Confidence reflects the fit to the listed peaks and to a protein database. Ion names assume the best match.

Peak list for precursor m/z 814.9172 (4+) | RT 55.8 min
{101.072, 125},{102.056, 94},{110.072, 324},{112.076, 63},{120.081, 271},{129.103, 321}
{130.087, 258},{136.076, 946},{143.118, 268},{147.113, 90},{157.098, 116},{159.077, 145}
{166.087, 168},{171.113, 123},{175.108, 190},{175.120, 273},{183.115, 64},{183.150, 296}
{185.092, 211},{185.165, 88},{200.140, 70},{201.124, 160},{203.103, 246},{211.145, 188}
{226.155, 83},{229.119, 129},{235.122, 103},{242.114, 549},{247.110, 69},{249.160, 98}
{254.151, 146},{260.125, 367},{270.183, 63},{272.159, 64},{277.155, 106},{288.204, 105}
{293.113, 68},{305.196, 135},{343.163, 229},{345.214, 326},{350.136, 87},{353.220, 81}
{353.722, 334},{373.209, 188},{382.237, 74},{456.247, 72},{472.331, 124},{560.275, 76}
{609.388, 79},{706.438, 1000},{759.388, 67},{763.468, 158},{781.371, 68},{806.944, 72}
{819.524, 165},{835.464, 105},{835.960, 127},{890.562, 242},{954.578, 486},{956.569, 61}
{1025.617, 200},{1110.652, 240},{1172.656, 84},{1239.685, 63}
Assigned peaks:
102.056 → immonium E
110.072 → immonium H
129.103 → internal GV-CO
136.076 → immonium Y
143.118 → internal GI-CO
157.098 → internal GV
159.077 → internal TG
171.113 → internal GI
175.108 → a(2)
175.120 → y(1)
183.115 → internal VT-H2O
183.150 → internal PI-CO
185.092 → b(2)-H2O
201.124 → internal VT
203.103 → b(2)
211.145 → internal PI
235.122 → internal PH
242.114 → b(3)-H2O
247.110 → internal VM[Oxidation]
249.160 → internal IY-CO
254.151 → internal TGI-H2O
260.125 → b(3)
270.183 → internal GIV
272.159 → internal TGI
277.155 → internal IY
288.204 → y(2)
293.113 → internal YE
305.196 → y(5)^2
345.214 → a(4)
350.136 → internal YEG
353.722 → y(6)^2
373.209 → b(4)
472.331 → y(4)
560.275 → internal PIYEG
609.388 → y(5)
706.438 → y(6)
806.944 → y(14)^2
819.524 → y(7)
890.562 → y(8)
1110.652 → y(10)
1239.685 → y(11)
Suggested sequence: TTGIVM[Oxidation]DSGDGVTH[Carbamidomethyl]TVPIYEGYALPHAILR (confidence 0.20); alternatively TTGIVM[Oxidation]D[Carbamidomethyl]SGDGVTHTVPIYEGYALPHAILR (confidence 0.10); alternatively TTGIVM[Oxidation]DSGD[Carbamidomethyl]GVTHTVPIYEGYALPHAILR (confidence 0.10); alternatively other (confidence 0.60)
Measured neutral mass: 3255.640 Da

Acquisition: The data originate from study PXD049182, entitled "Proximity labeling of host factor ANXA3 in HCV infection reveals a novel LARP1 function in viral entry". SILAC-labeled Huh7.5 cells, biotin labeling, streptavidin pull-down of mixed light/heavy lysates, SDS-PAGE and in-gel trypsin digestion; nanoAcquity C18 60 min gradient, Q Exactive DDA top15 HCD. Proteolysis: trypsin. Instrument = Q Exactive; fragmentation = HCD.